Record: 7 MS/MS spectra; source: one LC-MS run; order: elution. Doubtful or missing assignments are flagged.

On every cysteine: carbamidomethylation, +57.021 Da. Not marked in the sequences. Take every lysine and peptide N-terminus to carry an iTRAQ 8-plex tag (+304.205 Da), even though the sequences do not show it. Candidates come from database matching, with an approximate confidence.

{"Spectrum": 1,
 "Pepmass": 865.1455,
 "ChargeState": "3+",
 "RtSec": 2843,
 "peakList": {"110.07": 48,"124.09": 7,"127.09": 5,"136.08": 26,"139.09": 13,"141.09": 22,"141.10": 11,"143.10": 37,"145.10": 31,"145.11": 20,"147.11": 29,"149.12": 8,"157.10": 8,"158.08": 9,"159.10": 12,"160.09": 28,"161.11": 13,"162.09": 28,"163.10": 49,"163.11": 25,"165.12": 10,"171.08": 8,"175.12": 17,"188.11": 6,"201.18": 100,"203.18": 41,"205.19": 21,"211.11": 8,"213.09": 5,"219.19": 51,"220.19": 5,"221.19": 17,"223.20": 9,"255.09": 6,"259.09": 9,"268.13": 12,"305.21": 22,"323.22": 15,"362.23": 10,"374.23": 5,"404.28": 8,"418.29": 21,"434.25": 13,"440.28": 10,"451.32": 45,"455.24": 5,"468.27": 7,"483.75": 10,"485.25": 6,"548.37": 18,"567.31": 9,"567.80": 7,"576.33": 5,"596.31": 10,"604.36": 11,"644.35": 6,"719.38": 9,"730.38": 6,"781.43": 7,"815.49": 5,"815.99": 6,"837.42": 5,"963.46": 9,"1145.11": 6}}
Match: LADDEDYKDIQNLK as its M+1 isotope (prob. 65%)
Measured neutral mass: 2592.415 Da (M+1 peak)
Peak assignments: y1 (451.32) | imm(Y) (136.08) | tag ion (305.21) | b1 (418.29) | b3 (604.36) | b4 (719.38) | b6 (963.46) | y8++ isotope (815.99) | y8++ (815.49) | b9++ (837.42)

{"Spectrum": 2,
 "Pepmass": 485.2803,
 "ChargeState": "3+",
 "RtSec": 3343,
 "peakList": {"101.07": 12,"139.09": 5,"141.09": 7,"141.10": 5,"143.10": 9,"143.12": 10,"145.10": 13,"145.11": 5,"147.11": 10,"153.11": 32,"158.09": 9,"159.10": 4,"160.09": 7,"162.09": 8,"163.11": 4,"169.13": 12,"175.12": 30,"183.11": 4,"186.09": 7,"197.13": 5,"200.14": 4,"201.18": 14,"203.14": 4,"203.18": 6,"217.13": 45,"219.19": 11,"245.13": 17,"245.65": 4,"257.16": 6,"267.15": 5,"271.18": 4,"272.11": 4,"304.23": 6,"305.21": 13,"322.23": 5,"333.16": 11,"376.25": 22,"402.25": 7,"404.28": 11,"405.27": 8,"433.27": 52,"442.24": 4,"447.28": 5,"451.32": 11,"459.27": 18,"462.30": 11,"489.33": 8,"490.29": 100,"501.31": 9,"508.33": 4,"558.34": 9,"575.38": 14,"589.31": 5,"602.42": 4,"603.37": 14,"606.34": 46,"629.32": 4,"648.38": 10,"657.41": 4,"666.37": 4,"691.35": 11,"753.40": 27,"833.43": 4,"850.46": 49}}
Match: QGIPFFGQVR as its M+1 isotope (prob. 99%)
Mods: only the fixed ones
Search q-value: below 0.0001
Measured neutral mass: 1452.819 Da (M+1 peak)
Peak assignments: b2 (490.29) | b1 (433.27) | y7 (850.46) | y5 (606.34) | int PF-CO (217.13) | y1 (175.12) | y6 (753.40) | y4 (459.27) | int PF (245.13) | a3 (575.38) | b3 (603.37) | imm(Q) (101.07) | a2 (462.30) | int FGQ (333.16) | y1-NH3 (158.09) | a1 (405.27) | int GQ (186.09) | y3 (402.25) | y2-NH3 (257.16) | y5-NH3 (589.31) | y7-NH3 (833.43) | y4-NH3 (442.24)

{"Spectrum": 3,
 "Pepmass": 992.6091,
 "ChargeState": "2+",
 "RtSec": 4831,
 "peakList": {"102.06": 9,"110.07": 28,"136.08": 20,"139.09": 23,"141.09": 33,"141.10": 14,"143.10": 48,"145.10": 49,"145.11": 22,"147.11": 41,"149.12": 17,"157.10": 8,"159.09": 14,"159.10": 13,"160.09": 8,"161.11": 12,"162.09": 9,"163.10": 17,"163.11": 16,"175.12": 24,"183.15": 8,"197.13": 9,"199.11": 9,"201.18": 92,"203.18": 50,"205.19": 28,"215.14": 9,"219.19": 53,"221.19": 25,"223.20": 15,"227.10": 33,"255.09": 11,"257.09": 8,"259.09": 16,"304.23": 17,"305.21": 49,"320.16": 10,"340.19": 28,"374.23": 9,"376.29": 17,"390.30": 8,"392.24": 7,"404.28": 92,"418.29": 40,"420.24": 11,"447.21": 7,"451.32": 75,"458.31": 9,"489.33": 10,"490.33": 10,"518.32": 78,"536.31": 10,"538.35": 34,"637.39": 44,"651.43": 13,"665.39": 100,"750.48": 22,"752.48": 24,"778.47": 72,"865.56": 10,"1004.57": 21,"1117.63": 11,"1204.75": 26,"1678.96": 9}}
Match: VNFLPEIITLSK as its M+2 isotope (prob. 99%)
Mods: only the fixed ones
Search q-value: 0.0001
Measured neutral mass: 1983.204 Da (M+2 peak)
Peak assignments: b3 (665.39) | b1 (404.28) | b2 (518.32) | y1 (451.32) | b4 (778.47) | tag ion (305.21) | a3 (637.39) | y2 (538.35) | int LPE (340.19) | y8 (1204.75) | y4 (752.48) | a4 (750.48) | b6 (1004.57) | a1 (376.29) | y3 (651.43) | a2 (490.33) | y5 (865.56) | imm(E) (102.06)

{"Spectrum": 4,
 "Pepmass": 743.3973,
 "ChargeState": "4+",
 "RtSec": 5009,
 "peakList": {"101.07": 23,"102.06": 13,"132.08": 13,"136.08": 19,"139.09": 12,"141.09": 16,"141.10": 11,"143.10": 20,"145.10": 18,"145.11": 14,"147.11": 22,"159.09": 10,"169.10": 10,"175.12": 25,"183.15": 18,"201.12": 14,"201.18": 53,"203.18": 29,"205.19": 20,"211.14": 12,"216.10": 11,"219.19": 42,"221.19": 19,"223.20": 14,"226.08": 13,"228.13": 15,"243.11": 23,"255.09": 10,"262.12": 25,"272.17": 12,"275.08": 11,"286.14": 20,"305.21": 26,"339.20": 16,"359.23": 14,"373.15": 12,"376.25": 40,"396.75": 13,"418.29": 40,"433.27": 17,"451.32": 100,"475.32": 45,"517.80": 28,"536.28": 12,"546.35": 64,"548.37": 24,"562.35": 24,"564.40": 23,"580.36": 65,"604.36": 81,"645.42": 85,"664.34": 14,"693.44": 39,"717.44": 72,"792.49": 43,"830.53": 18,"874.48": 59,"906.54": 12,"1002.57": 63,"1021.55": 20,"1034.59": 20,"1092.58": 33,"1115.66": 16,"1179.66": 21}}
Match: AVELLGDIVQNCSLEDSQIEK as its M+2 isotope (prob. 75%); or AVELLGDIVQN[Deamidated]CSLEDSQIEK as its M+1 isotope (prob. 15%)
A deamidated peptide is hard to tell from a heavier isotope of the unmodified one.
Measured neutral mass: 2969.560 Da (M+2 peak)
Peak assignments, assuming the first: y1 (451.32) | b3 (604.36) | b4 (717.44) | y2 (580.36) | b7 (1002.57) | b2 (475.32) | b1 (376.25) | y3 (693.44) | tag ion (305.21) | y2-H2O (562.35) | imm(Q) (101.07) | int LGD (286.14) | b5 (830.53) | b8 (1115.66) | imm(E) (102.06)

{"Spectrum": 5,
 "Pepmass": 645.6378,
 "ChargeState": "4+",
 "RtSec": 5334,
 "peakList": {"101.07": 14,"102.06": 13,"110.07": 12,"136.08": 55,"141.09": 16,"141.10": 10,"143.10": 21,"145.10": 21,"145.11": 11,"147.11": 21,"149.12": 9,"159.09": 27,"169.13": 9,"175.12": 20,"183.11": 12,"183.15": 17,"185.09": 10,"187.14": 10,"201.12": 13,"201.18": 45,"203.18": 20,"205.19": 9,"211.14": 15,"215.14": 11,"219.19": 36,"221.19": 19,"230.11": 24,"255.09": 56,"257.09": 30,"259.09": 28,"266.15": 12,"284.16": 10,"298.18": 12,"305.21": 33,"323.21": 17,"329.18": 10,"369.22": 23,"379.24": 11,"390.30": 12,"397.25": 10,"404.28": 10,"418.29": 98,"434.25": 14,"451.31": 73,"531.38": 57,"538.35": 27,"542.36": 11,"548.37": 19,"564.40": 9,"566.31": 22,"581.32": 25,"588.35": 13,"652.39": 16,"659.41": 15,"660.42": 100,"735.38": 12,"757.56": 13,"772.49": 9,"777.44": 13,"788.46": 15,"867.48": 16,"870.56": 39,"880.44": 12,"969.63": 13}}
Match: LLEPLVTQVTTLVNTNSK as its M+1 isotope (prob. 98%)
Mods: only the fixed ones
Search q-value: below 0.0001
Measured neutral mass: 2578.522 Da (M+1 peak)
Peak assignments: b3 (660.42) | b1 (418.29) | y1 (451.31) | b2 (531.38) | b5 (870.56) | tag ion (305.21) | y2 (538.35) | y3 (652.39) | y5 (867.48) | imm(Q) (101.07) | b6 (969.63) | imm(E) (102.06) | a1 (390.30) | int VTQ (329.18)

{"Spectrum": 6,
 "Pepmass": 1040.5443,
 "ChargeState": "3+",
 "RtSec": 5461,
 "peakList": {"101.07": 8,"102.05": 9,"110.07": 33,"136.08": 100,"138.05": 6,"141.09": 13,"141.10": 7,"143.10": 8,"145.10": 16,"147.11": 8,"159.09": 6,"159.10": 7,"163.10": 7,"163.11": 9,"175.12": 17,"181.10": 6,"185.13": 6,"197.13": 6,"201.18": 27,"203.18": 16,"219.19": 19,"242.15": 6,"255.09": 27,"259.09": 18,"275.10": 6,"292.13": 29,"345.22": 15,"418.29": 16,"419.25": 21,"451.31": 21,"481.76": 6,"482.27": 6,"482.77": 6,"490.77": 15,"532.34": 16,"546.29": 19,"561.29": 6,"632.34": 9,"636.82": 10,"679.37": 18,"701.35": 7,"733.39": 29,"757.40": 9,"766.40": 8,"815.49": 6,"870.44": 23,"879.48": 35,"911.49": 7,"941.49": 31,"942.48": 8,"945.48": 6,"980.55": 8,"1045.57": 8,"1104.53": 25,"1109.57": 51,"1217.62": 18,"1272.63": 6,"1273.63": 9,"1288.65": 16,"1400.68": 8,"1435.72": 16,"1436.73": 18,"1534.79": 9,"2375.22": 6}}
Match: NLM[Oxidation]SLTEYQIAVFAIYAHTASEGLR as its M+1 isotope (prob. 99%)
Mods: oxidation on M3
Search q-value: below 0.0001
Measured neutral mass: 3118.611 Da (M+1 peak)
Peak assignments: imm(Y) (136.08) | b7 (1109.57) | b5 (879.48) | imm(H) (110.07) | y7 (733.39) | y10 (1104.53) | y8 (870.44) | b1 (419.25) | y11 (1217.62) | y13 isotope (1436.73) | b3 (679.37) | y1 (175.12) | y13 (1435.72) | y12 (1288.65) | b2 (532.34) | y3 (345.22) | b8 isotope (1273.63) | imm(E) (102.05) | y14 (1534.79) | y6 (632.34) | b7-CH4SO (1045.57) | imm(Q) (101.07) | b9 (1400.68) | b4 (766.40) | b6 (980.55) | y5 (561.29) | b8 (1272.63) | int QI (242.15) | int IA (185.13)

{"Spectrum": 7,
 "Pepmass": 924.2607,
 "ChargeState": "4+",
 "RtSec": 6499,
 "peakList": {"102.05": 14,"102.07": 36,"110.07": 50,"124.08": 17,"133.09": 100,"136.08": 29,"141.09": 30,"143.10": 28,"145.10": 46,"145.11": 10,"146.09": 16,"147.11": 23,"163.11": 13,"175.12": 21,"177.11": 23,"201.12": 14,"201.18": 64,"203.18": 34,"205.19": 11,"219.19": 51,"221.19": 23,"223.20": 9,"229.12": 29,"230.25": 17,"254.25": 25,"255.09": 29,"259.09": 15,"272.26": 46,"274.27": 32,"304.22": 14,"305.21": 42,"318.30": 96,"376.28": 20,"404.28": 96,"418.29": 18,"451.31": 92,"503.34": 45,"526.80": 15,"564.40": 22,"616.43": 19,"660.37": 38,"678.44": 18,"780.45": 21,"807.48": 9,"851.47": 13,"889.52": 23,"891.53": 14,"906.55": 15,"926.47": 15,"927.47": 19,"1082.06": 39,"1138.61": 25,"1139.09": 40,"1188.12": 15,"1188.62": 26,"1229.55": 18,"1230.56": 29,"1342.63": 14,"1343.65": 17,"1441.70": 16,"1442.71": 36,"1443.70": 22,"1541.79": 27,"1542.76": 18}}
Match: TLSTIATSTDAASVVHSTDLVVEAIVENLK as its M+1 isotope (prob. 90%)
Mods: only the fixed ones
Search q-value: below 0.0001
Measured neutral mass: 3693.014 Da (M+1 peak)
Peak assignments: y1 (451.31) | imm(H) (110.07) | tag ion (305.21) | b21++ isotope (1188.62) | y5-NH3 (889.52) | y2 (564.40) | y3 (678.44) | y5 (906.55) | b21++ (1188.12) | b6 (891.53) | imm(E) (102.05) | y4 (807.48)

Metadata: The sample was sourced from Homo sapiens. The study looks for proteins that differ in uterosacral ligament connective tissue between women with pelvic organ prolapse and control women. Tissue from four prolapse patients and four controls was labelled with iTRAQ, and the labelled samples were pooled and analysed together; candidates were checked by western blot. Experimental condition: material: uterosacral ligament connective tissue. Proteolysis: trypsin. Instrument: Q Exactive.